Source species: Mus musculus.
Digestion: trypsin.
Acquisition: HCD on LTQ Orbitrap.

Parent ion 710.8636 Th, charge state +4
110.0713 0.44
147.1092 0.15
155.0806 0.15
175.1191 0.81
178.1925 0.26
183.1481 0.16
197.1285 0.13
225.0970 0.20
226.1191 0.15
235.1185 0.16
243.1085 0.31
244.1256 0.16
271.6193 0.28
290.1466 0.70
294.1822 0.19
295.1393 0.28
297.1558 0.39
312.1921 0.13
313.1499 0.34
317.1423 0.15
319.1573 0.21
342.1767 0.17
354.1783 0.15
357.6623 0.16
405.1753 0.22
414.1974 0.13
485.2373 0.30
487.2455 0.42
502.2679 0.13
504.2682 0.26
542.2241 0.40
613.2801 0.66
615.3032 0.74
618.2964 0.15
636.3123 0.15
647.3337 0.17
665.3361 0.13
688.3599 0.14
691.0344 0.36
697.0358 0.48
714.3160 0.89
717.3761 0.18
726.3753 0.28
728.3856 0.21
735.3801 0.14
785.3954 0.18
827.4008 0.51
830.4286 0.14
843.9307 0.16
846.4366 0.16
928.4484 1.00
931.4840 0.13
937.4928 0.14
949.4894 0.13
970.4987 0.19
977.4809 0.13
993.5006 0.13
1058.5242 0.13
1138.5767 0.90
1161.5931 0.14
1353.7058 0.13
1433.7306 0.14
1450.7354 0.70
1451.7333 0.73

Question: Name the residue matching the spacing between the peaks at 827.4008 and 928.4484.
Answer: A residue mass of 101.0477, that of threonine (T), matches the observed gap of 101.0476.

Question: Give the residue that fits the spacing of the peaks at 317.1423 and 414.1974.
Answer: The residue mass of proline (P) is 97.0528, which matches the gap of 97.0551.

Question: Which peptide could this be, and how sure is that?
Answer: [Dimethyl]-GSSGPAQINQVVSHPSQPLTITAHDDR
Assignment confidence: high, 90%

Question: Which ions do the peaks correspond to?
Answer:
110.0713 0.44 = Imm-H
147.1092 0.15 = unassigned
155.0806 0.15 = b2-H2O
175.1191 0.81 = y1
178.1925 0.26 = unassigned
183.1481 0.16 = unassigned
197.1285 0.13 = unassigned
225.0970 0.20 = int SH
226.1191 0.15 = int QP
235.1185 0.16 = int HP
243.1085 0.31 = int NQ
244.1256 0.16 = unassigned
271.6193 0.28 = y4^2
290.1466 0.70 = y2
294.1822 0.19 = int PLT-H2O
295.1393 0.28 = int PSQ-H2O
297.1558 0.39 = int PAQ
312.1921 0.13 = int PLT
313.1499 0.34 = int PSQ
317.1423 0.15 = b4
319.1573 0.21 = unassigned
342.1767 0.17 = int NQV
354.1783 0.15 = int GPAQ
357.6623 0.16 = y6^2
405.1753 0.22 = y3
414.1974 0.13 = b5
485.2373 0.30 = b6
487.2455 0.42 = unassigned
502.2679 0.13 = unassigned
504.2682 0.26 = unassigned
542.2241 0.40 = y4
613.2801 0.66 = y5
615.3032 0.74 = unassigned
618.2964 0.15 = unassigned
636.3123 0.15 = unassigned
647.3337 0.17 = unassigned
665.3361 0.13 = unassigned
688.3599 0.14 = unassigned
691.0344 0.36 = unassigned
697.0358 0.48 = unassigned
714.3160 0.89 = y6
717.3761 0.18 = unassigned
726.3753 0.28 = b8
728.3856 0.21 = unassigned
735.3801 0.14 = b15-H2O^2
785.3954 0.18 = y14-H2O^2
827.4008 0.51 = y7
830.4286 0.14 = unassigned
843.9307 0.16 = unassigned
846.4366 0.16 = unassigned
928.4484 1.00 = y8
931.4840 0.13 = unassigned
937.4928 0.14 = unassigned
949.4894 0.13 = unassigned
970.4987 0.19 = unassigned
977.4809 0.13 = unassigned
993.5006 0.13 = unassigned
1058.5242 0.13 = unassigned
1138.5767 0.90 = y10
1161.5931 0.14 = unassigned
1353.7058 0.13 = unassigned
1433.7306 0.14 = unassigned
1450.7354 0.70 = y13
1451.7333 0.73 = y13 iso1